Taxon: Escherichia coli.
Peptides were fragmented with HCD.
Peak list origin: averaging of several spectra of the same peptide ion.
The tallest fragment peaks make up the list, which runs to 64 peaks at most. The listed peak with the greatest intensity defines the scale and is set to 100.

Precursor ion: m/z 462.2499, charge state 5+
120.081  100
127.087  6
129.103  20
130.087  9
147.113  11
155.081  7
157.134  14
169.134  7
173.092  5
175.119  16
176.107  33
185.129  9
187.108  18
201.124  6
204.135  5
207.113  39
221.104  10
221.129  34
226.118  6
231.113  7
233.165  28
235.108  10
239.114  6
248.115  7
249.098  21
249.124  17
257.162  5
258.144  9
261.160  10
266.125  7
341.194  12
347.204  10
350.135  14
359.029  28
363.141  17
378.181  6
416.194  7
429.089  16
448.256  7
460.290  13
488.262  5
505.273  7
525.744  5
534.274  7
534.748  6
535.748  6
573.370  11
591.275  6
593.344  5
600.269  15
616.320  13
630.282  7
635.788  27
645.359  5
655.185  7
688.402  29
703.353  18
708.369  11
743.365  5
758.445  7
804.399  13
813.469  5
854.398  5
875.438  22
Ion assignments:
m/z 129.103: y1-H2O
m/z 130.087: y1-NH3
m/z 147.113: y1
m/z 239.114: b4(2+)
m/z 248.115: b2-H2O
m/z 249.098: b2-NH3
m/z 257.162: y2-H2O
m/z 258.144: y2-NH3
m/z 266.125: b2
m/z 363.141: b3-NH3
m/z 448.256: y7(2+)
m/z 534.748: b9-NH3(2+)
m/z 645.359: y5
m/z 758.445: y6
Rank 1: QHNPQLHETLLTHLEQLQK
Probability correct: 0.90
Competing matches: none close
PTMs: none | Bond coverage: 6 of 18